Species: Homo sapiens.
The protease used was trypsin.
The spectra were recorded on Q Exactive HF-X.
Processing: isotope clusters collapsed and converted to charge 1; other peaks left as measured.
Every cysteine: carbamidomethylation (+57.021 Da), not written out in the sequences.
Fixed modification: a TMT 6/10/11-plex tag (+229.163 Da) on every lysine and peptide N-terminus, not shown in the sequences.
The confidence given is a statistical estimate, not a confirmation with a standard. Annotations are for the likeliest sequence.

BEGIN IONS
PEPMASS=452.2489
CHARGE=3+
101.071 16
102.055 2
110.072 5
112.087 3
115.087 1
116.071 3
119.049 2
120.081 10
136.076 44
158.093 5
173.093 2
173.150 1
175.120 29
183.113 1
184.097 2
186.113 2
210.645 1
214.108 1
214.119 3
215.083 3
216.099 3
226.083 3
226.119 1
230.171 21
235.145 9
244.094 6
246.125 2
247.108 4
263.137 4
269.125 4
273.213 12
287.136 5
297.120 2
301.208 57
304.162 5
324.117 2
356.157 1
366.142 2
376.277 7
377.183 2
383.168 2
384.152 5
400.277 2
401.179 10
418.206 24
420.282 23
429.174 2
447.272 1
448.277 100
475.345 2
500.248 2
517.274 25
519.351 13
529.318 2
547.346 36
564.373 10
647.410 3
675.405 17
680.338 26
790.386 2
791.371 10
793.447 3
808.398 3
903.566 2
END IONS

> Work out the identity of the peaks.
y1 +R 175.120 | y2 +E 304.162 | y3 +N 418.206 | y4 +V 517.274 | y5 +Y 680.338 | y6 +Q 808.398 | b1 +A 301.208 | b2 +F 448.277 | b3 +V 547.346 | b4 +Q 675.405 | y1-NH3 158.093 | y2-NH3 287.136 | y3-NH3 401.179 | y4-NH3 500.248 | y6-H2O 790.386 | y6-NH3 791.371 | a1 273.213 | a2 420.282 | a3 519.351 | a4 647.410 | int VN 214.119 | int NE-CO 216.099 | int NE-H2O 226.083 | int YV-CO 235.145 | int NE 244.094 | int YV 263.137 | int YVN 377.183 | immonium Q 101.071 | immonium E 102.055 | immonium R-NH3 112.087 | immonium F 120.081 | immonium Y 136.076 | tag ion 230.171

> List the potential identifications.
AFVQYVNER (confidence 0.99)

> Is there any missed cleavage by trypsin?
No missed sites.

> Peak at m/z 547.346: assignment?
What appears at m/z 547.346 is b3, namely the first 3 residues (AFV), charge 1+.

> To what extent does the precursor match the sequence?
Taking 452.2487 as the calculated m/z, the error equals +0.4 ppm.

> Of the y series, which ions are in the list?
y1, y2, y3, y4, y5 and y6.